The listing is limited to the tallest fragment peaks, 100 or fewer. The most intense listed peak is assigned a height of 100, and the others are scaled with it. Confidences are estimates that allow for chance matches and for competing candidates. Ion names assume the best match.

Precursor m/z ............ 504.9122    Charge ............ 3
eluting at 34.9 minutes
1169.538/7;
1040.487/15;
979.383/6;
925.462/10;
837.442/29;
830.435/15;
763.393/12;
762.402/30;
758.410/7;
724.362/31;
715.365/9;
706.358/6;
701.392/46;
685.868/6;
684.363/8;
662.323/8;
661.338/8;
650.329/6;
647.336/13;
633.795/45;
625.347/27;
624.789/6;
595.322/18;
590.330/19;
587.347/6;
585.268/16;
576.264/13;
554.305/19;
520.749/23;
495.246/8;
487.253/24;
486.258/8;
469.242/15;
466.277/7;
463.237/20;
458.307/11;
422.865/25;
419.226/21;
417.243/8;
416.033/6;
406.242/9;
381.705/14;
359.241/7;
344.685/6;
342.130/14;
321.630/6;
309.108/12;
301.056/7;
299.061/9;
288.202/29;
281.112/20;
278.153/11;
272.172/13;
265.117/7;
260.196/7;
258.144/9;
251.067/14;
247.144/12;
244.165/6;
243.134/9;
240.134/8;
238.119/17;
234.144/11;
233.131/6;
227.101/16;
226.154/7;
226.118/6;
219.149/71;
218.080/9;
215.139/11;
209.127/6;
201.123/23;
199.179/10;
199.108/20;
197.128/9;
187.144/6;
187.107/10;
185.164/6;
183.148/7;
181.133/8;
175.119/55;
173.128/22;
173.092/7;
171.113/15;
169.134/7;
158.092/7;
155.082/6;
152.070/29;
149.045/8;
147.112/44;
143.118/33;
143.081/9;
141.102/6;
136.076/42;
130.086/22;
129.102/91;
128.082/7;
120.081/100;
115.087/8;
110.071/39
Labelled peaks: y1 +R (175.119), y2 +I (288.202), y3 +E (417.243), y3^2 (209.127), y4 +H (554.305), y5 +A (625.347), y6 +H (762.402), y6^2 (381.705), y7 +Y (925.462), y7^2 (463.237), y8 +D (1040.487), y8^2 (520.749), y9 +E (1169.538), y9^2 (585.268), y10^2 +P (633.795), y10^3 (422.865), b2 +FV (247.144), y1-17 (158.092), y9-18^2 (576.264), y10-18^2 (624.789), a2 (219.149), internal PED (342.130), imm(H) (110.071), imm(F) (120.081), imm(Y) (136.076)
Top hit: FVPEDYHAHEIR
Confidence: 99%
Runners-up: -
Modifications: none | Elemental formula: C69H97N19O20 | Theoretical neutral mass: 1511.7157 Da | Precursor error: -0.6 ppm | Intensity explained: 39% | Backbone bonds with an ion: 10 of 11 | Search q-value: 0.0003 | Measured neutral mass: 1511.715 Da

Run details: Protein digestion was performed with trypsin. For these measurements the instrument was Orbitrap Fusion and fragmentation was done by HCD.